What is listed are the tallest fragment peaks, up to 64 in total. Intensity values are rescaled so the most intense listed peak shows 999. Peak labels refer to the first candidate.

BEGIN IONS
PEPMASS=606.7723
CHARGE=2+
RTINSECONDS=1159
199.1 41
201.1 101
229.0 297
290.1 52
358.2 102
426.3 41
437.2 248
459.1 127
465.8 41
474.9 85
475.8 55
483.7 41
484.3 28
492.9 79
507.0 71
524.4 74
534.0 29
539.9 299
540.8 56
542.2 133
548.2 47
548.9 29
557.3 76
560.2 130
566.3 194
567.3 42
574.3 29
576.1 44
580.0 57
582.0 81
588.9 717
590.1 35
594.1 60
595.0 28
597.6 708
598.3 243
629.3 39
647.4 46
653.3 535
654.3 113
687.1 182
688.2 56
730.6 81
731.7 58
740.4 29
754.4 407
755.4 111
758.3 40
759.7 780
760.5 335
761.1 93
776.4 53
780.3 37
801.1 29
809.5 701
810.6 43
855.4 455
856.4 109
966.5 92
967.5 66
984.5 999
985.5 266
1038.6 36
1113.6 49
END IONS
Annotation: 290.1 (y2 +DR); 437.2 (y3 +F); 566.3 (y4 +E); 653.3 (y5 +S); 754.4 (y6 +T); 855.4 (y7 +T); 984.5 (y8 +E); 492.9 (y8++); 1113.6 (y9 +E); 557.3 (y9++); 229.0 (b2 +VE); 358.2 (b3 +E); 459.1 (b4 +T); 560.2 (b5 +T); 647.4 (b6 +S); 776.4 (b7 +E); 1038.6 (b9 +FD); 542.2 (b5-H2O); 629.3 (b6-H2O); 758.3 (b7-H2O); 201.1 (a2); 597.6 (prec-H2O++); 567.3 (y4 isotope); 654.3 (y5 isotope); 755.4 (y6 isotope); 856.4 (y7 isotope); 985.5 (y8 isotope)
Peptide call: VEETTSEFDR
Conf.: almost certain, 99%
Calculated mass: 1211.5306 Da
Precursor error: -0.5 ppm
Explained intensity: 54%
Bonds covered: 9 of 9
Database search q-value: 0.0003
Stretches of unproven order: none

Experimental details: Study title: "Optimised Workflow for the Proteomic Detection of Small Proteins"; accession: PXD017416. In terms of species, the sample is from Bacillus subtilis subsp. subtilis str. 168. The sample: strain: 168 trp+; material: cells (intracellular proteins); extract: Arg-C digest; method: LTQ Orbitrap Elite, CID. The method of fragmentation was CID. Fragment tolerance: 0.5 m/z.